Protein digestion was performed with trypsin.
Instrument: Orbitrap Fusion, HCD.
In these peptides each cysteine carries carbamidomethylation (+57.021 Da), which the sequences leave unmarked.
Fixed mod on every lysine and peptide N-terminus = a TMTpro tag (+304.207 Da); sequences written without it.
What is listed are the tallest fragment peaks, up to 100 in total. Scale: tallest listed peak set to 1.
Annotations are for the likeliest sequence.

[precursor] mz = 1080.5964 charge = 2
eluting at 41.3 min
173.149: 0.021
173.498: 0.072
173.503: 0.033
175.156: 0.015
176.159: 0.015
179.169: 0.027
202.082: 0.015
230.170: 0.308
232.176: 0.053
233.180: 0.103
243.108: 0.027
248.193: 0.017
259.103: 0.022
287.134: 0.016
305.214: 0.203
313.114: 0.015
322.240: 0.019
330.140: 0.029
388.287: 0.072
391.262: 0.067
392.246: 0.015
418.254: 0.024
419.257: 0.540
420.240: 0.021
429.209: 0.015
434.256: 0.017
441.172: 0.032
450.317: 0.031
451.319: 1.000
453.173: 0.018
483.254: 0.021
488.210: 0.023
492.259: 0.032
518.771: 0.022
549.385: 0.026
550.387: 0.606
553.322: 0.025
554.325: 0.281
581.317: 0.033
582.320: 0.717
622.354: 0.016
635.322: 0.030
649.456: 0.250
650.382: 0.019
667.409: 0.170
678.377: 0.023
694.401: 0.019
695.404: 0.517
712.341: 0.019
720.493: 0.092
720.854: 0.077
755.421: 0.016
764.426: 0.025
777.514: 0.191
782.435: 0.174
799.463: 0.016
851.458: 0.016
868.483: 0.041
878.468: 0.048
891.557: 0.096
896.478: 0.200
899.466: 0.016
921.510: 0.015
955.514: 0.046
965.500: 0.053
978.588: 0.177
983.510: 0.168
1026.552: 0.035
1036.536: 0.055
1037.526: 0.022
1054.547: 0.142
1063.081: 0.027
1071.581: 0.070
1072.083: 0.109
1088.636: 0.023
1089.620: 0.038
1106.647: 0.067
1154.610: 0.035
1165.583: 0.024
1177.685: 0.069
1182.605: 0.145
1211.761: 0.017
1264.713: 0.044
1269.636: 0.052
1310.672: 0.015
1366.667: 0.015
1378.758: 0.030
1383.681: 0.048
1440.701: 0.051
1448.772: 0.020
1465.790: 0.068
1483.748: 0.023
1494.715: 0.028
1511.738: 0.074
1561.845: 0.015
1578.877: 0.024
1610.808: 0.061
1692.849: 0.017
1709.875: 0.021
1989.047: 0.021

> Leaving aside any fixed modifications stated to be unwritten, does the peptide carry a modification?
No modifications to list.

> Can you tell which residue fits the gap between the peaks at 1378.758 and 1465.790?
Gap of 87.032 observed, consistent with residue mass 87.032 for serine (S).

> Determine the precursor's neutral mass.
The value is 2159.178 Da, the product of (m/z − 1.00728) and 2.

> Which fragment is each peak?
mz,ion
451.319,y1
550.387,y2
649.456,y3
720.493,y4
777.514,y5
891.557,y6
978.588,y7
1106.647,y8
1177.685,y9
1264.713,y10
1378.758,y11
1465.790,y12
1578.877,y13
419.257,b1
582.320,b2
695.404,b3
782.435,b4
896.478,b5
983.510,b6
1054.547,b7
1182.605,b8
1269.636,b9
1383.681,b10
1440.701,b11
1511.738,b12
1610.808,b13
1709.875,b14
1088.636,y8-H2O
1089.620,y8-NH3
1448.772,y12-NH3
1561.845,y13-NH3
678.377,b3-NH3
764.426,b4-H2O
878.468,b5-H2O
965.500,b6-H2O
1036.536,b7-H2O
1037.526,b7-NH3
1165.583,b8-NH3
1494.715,b12-NH3
1692.849,b14-NH3
391.262,a1
554.325,a2
667.409,a3
868.483,a5
955.514,a6
1026.552,a7
1154.610,a8
1483.748,a12
1072.083,prec-NH3 2+
202.082,int SN
243.108,int NGA
259.103,int SNG
287.134,int SAQ
330.140,int QSN
305.214,whole tag

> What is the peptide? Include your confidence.
NYISNSAQSNGAVVK - confident

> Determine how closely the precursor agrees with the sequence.
Using the theoretical m/z of 1080.5989, one obtains an error of -2.3 ppm.

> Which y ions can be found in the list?
y1, y2, y3, y4, y5, y6, y7, y8, y9, y10, y11, y12 and y13.

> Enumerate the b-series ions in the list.
b1, b2, b3, b4, b5, b6, b7, b8, b9, b10, b11, b12, b13 and b14.